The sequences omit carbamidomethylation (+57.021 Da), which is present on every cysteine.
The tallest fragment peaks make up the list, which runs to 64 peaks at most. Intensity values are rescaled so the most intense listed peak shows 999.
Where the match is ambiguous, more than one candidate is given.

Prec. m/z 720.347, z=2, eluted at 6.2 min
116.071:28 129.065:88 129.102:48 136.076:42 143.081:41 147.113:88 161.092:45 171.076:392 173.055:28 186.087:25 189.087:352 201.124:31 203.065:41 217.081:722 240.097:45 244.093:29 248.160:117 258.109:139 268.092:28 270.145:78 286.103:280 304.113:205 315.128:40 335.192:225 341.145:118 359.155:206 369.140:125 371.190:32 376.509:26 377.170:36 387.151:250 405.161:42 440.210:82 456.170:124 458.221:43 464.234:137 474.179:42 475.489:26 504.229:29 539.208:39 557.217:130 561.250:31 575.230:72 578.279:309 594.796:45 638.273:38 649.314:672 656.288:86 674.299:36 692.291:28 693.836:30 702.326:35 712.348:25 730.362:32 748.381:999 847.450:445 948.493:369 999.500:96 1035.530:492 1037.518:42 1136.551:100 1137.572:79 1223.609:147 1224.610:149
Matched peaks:
y1: 147.113
y2: 248.160
y3: 335.192
y4: 464.234
y5: 578.279
y6: 649.314
y7: 748.381
y8: 847.450
y9: 948.493
y10: 1035.530
y12: 1223.609
b2: 217.081
b3: 304.113
b4: 405.161
y1-H2O: 129.102
y5-NH3: 561.250
b3-H2O: 286.103
b4-H2O: 387.151
b5-H2O: 474.179
b6-H2O: 575.230
b7-H2O: 674.299
a2: 189.087
AN internal: 186.087
TV internal: 201.124
DS internal: 203.065
NE internal: 244.093
ANE internal: 315.128
y12 M+1: 1224.610
Best hit: TDSTSTVVANESTK (confidence 99%)
Molecular formula: C57H98N16O27 | Protein: SAP DNA-binding domain-containing protein (DDB_G0279663, Q54WG8) | Position in protein: 59-72 | Measured neutral mass: 1438.679 Da | Order taken from the database: T1-D2

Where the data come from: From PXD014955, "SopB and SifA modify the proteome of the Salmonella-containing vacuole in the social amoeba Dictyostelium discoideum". Organisms in this study: Dictyostelium discoideum and Salmonella enterica subsp. enterica serovar Typhimurium str. 14028S. Conditions of this sample: fraction: gel slice 7. Protein cleavage by trypsin. Instrument: Q Exactive; fragmentation: HCD.